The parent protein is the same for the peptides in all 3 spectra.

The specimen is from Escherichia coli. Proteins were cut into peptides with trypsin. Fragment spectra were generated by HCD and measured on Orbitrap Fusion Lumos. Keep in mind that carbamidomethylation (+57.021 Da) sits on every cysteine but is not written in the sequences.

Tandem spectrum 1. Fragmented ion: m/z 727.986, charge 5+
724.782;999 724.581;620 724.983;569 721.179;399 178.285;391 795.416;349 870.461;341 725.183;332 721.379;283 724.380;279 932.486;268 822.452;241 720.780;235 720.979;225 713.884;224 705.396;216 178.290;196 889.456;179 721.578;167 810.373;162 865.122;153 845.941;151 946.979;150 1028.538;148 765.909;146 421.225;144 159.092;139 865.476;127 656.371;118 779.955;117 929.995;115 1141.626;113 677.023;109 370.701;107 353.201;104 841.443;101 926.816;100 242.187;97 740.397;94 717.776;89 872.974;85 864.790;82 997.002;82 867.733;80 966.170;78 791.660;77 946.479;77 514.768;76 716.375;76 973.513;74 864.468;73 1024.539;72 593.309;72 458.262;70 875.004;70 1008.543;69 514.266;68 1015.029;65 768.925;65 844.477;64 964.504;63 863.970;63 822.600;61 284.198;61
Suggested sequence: VKETPNATWPVHAVITNSTYDGLLYNTDFIKK
Probability correct: 0.99
Peaks accounted for: 865.48 y7+, 1028.54 y8+ +Y, 1141.63 y9+ +L, 656.37 y11++ +GL, 713.88 y12++ +D, 795.42 y13++ +Y, 845.94 y14++ +T, 889.46 y15++ +S, 593.31 y15+++, 946.48 y16++ +N, 997.00 y17++ +T, 870.46 y23+++, 932.49 y24+++ +W, 966.17 y25+++ +T, 458.26 b4+, 740.40 b7+ +PNA, 370.70 b7++, 841.44 b8+ +T, 421.23 b8++, 514.27 b9++ +W, 716.38 b13++, 765.91 b14++ +V, 822.45 b15++ +I, 872.97 b16++ +T, 930.00 b17++ +N, 973.51 b18++ +S, 863.97 b16-H2O++, 864.47 b16-NH3++, 964.50 b18-H2O++, 1015.03 b19-H2O++, 724.38 precursor-H2O^5, 724.58 precursor-NH3^5, 242.19 internal IK, 284.20 internal AVI, 159.09 imm. W, 514.77 b9++ isotope, 724.78 precursor-NH3^5 isotope, 724.98 precursor-NH3^5 2nd isotope, 725.18 precursor-NH3^5 3rd isotope, 946.98 y16++ isotope

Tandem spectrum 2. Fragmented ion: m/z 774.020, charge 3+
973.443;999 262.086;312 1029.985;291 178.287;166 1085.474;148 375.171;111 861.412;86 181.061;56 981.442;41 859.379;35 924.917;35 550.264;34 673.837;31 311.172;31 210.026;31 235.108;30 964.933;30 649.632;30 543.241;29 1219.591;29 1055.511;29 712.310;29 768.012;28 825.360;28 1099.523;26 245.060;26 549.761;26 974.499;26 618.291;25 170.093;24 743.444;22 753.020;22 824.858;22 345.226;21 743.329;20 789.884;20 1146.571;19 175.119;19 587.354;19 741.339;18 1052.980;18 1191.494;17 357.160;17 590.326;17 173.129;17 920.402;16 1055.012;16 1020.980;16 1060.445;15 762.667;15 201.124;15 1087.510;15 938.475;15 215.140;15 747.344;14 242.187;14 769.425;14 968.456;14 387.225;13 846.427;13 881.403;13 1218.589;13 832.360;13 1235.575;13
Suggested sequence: NM[Oxidation]LPSLYREDPEFYENMR
Probability correct: 0.99
Peaks accounted for: 175.12 y1+ +R, 712.31 y5+, 859.38 y6+ +F, 1085.47 y8+ +PE, 543.24 y8++, 743.33 y11++ +RED, 824.86 y12++ +Y, 881.40 y13++ +L, 924.92 y14++ +S, 973.44 y15++ +P, 1029.99 y16++ +L, 262.09 b2+ +NM[Oxidation], 375.17 b3+ +L, 1235.58 b10+, 618.29 b10++, 964.93 y15-NH3++, 1020.98 y16-H2O++, 245.06 b2-NH3+, 311.17 b3-CH4SO+, 357.16 b3-H2O+, 768.01 precursor-H2O+++, 173.13 internal SL-CO, 201.12 internal SL, 825.36 y12++ isotope

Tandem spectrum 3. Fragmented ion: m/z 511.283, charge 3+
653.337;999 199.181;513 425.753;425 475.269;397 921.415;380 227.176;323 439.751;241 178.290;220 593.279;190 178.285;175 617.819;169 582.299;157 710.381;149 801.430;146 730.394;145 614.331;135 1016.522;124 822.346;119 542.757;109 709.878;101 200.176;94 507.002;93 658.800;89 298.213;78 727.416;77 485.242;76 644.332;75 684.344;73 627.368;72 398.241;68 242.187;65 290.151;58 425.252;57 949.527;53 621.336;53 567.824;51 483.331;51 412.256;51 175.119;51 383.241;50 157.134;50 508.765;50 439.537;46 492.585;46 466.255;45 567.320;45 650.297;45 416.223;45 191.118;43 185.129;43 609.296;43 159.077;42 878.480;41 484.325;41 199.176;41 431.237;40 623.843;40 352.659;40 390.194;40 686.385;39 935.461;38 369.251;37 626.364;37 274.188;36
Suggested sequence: LLAAFSQASM[Oxidation]IHVK
Probability correct: 0.99
Peaks accounted for: 383.24 y3+ +HVK, 730.39 y6+ +SM[Oxidation]I, 801.43 y7+ +A, 1016.52 y9+ +SQ, 508.77 y9++, 582.30 y10++ +F, 617.82 y11++ +A, 653.34 y12++ +A, 709.88 y13++ +L, 227.18 b2+ +LL, 298.21 b3+ +A, 369.25 b4+ +A, 621.34 y12-CH4SO++, 644.33 y12-H2O++, 199.18 a2+, 290.15 internal AAF, 710.38 y13++ isotope

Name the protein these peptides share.
Inducible lysine decarboxylase (cadA, P0A9H4).

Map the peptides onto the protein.
VKETPNATWPVHAVITNSTYDGLLYNTDFIKK (289-320), LLAAFSQASMIHVK (368-381), NMLPSLYREDPEFYENMR (568-585).

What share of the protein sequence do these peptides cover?
9% of the sequence (64 out of 715 residues).